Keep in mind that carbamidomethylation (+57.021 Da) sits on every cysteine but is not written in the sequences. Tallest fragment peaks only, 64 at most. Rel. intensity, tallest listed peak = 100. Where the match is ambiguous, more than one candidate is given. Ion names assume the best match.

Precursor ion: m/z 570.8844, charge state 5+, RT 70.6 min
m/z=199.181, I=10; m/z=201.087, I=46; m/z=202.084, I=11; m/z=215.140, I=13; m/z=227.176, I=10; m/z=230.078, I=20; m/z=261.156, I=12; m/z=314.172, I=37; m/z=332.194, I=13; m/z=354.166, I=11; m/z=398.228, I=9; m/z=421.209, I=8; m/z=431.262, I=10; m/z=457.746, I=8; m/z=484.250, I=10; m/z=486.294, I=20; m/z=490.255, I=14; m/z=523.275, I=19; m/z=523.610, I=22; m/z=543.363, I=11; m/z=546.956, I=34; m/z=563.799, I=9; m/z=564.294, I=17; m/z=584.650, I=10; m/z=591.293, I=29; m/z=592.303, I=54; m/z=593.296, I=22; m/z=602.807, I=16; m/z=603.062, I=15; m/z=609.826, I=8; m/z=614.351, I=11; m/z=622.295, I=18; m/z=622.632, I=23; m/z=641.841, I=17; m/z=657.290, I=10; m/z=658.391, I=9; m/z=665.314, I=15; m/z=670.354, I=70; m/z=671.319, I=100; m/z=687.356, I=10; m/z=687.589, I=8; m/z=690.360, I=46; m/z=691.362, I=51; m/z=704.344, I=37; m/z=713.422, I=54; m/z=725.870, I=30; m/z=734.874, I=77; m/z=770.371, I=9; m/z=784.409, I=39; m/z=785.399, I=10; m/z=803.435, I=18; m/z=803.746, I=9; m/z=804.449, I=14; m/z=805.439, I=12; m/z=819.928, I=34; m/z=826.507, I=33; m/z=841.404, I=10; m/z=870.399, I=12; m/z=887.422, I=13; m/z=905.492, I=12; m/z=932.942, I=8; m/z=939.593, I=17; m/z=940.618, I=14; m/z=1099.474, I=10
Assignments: 543.363 (y5), 658.391 (y6), 398.228 (y7^2), 563.799 (y10^2), 592.303 (y11^2), 641.841 (y12^2), 670.354 (y13^2), 734.874 (y14^2), 490.255 (y14^3), 784.409 (y15^2), 523.275 (y15^3), 819.928 (y16^2), 546.956 (y16^3), 584.650 (y17^3), 230.078 (b2), 1099.474 (b10), 725.870 (y14-H2O^2), 202.084 (a2), 523.610 (y15^3 13C)
Top hit: NDNVPHMYGAIAVEGVGHGHHDALALR
P(correct): 0.90
Modifications: none
Elemental formula: C123H188N40O37S
Share of listed intensity explained: 36%
Cleavages seen: 12 of 26
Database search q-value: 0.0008
From protein: Ucr-1 (WBGene00111182, A0A2A6CQV5)
Species: Pristionchus pacificus
Order not fixed by the main ion series: N1-D2, N3-A10, H18-H20, A23-R27
Likely co-fragmented peptide: EELTTGTATIVCVANK, 3+, precursor 569.63. Ions: 261.156 (y2), 332.194 (y3), 431.262 (y4), 591.293 (y5), 690.360 (y6)

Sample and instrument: The study covers Caenorhabditis briggsae and Pristionchus pacificus. Recorded for this sample: material: whole animals (gravid adults); genotype: wild type; treatment: IgG control (rabbit IgG); time: adult; extract: immunoprecipitation. Protein cleavage by trypsin. Mass spectrometer: Q Exactive Plus. Fragmentation method: HCD.